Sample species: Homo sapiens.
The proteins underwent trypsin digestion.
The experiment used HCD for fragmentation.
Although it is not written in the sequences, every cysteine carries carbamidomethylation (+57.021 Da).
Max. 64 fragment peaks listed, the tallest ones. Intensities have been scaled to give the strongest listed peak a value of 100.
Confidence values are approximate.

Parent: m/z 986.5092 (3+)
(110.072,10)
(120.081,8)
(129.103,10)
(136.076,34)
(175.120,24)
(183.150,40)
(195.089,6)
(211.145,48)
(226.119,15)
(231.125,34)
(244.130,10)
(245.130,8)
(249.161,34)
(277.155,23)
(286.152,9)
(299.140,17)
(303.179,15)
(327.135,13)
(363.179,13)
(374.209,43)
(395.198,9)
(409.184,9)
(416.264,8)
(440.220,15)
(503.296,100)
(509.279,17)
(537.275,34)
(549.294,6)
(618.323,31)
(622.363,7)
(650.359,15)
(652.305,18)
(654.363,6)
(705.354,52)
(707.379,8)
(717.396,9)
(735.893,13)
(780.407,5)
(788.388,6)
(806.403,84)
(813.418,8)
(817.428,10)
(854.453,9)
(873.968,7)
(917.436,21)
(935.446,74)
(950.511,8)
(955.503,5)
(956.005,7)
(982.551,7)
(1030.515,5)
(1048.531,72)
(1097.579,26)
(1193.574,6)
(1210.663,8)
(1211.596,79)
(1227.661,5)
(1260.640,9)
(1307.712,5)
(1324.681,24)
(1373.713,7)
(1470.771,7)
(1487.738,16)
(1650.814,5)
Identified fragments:
* 175.120 = y1 +R
* 303.179 = y2 +Q
* 416.264 = y3 +L
* 503.296 = y4 +S
* 618.323 = y5 +D
* 705.354 = y6 +S
* 806.403 = y7 +T
* 935.446 = y8 +E
* 1048.531 = y9 +L
* 1211.596 = y10 +Y
* 1324.681 = y11 +L
* 1487.738 = y12 +Y
* 1650.814 = y13 +Y
* 244.130 = b2 +DK
* 537.275 = b5 +HGV
* 652.305 = b6 +D
* 780.407 = b7 +K
* 950.511 = b9 +GL
* 1097.579 = b10 +F
* 549.294 = b10(2+)
* 1307.712 = b12 +PL
* 654.363 = b12(2+)
* 1470.771 = b13 +Y
* 735.893 = b13(2+)
* 817.428 = b14(2+) +Y
* 873.968 = b15(2+) +L
* 955.503 = b16(2+) +Y
* 286.152 = y2-17
* 788.388 = y7-18
* 917.436 = y8-18
* 1030.515 = y9-18
* 1193.574 = y10-18
* 226.119 = b2-18
* 363.179 = b3-18
* 183.150 = internal PL-28
* 195.089 = internal HG
* 211.145 = internal PL
* 245.130 = internal FP
* 249.161 = internal LY-28
* 277.155 = internal LY
* 299.140 = internal YY-28
* 327.135 = internal YY
* 374.209 = internal PLY
* 409.184 = internal HGVD
* 440.220 = internal LYY
* 650.359 = internal PLYYL
* 813.418 = internal PLYYLY
* 110.072 = imm H
* 120.081 = imm F
* 136.076 = imm Y
* 956.005 = b16(2+) isotope
ID: DKHGVDKGLFPLYYLYLETSDSLQR [99%]
Mods: none; Chemical formula: C136H205N33O41; Mass error: +2.9 ppm; Bonds covered: 19 of 24; Source protein: Tubby-related protein 2 (TULP2, O00295); Taxon: Homo sapiens; Stretches of unproven order: D1-K2, H3-V5, G8-L9, P11-L12